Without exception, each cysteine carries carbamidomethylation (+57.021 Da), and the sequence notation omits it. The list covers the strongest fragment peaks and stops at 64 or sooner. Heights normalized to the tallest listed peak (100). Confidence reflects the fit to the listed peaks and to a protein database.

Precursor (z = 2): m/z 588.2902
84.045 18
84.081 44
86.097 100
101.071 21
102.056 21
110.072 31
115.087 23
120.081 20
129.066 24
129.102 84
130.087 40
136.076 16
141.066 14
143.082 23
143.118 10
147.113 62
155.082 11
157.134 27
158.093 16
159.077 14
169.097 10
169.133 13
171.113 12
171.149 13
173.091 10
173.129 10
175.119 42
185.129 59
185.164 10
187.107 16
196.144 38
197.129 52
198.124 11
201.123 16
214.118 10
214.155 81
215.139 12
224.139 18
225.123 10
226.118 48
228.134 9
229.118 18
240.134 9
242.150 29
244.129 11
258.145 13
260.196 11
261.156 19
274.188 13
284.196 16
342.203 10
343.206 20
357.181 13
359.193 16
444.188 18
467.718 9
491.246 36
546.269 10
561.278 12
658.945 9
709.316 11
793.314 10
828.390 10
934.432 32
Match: QLPQW(diox)TENK (90%)
Modifications: dioxidation on W5 | Formula: C51H78N14O18 | Mass error: +3.4 ppm | Bond coverage: 5 of 8 | From protein: Vitellogenin-6 (vit-6, P18948) | Protein's organism: Caenorhabditis elegans | Observed mass: 1174.566 Da | Order not shown by the fragments: Q1-L2, P3-Q4, T6-E7
Explained peaks:
84.045 18 imm. E-18
84.081 44 imm. K-17
86.097 100 imm. L/I
101.071 21 a1
102.056 21 imm. E
110.072 31 unknown
115.087 23 unknown
120.081 20 unknown
129.066 24 unknown
129.102 84 y1-18
130.087 40 y1-17
136.076 16 unknown
141.066 14 unknown
143.082 23 unknown
143.118 10 unknown
147.113 62 y1
155.082 11 unknown
157.134 27 unknown
158.093 16 unknown
159.077 14 unknown
169.097 10 unknown
169.133 13 unknown
171.113 12 unknown
171.149 13 unknown
173.091 10 unknown
173.129 10 unknown
175.119 42 unknown
185.129 59 unknown
185.164 10 unknown
187.107 16 unknown
196.144 38 unknown
197.129 52 unknown
198.124 11 unknown
201.123 16 unknown
214.118 10 unknown
214.155 81 a2
215.139 12 unknown
224.139 18 b2-18
225.123 10 b2-17
226.118 48 unknown
228.134 9 unknown
229.118 18 unknown
240.134 9 unknown
242.150 29 b2
244.129 11 y2-17
258.145 13 unknown
260.196 11 unknown
261.156 19 y2
274.188 13 unknown
284.196 16 unknown
342.203 10 unknown
343.206 20 unknown
357.181 13 unknown
359.193 16 unknown
444.188 18 int. PQW(diox)
467.718 9 y7(2+)
491.246 36 y4
546.269 10 unknown
561.278 12 unknown
658.945 9 unknown
709.316 11 y5
793.314 10 unknown
828.390 10 unknown
934.432 32 y7

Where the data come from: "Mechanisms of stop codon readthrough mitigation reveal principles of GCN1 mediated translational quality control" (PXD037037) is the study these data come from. Species in the dataset: Caenorhabditis elegans and Homo sapiens. The digest was prepared with trypsin. Fragmentation: HCD; instrument: Q Exactive HF.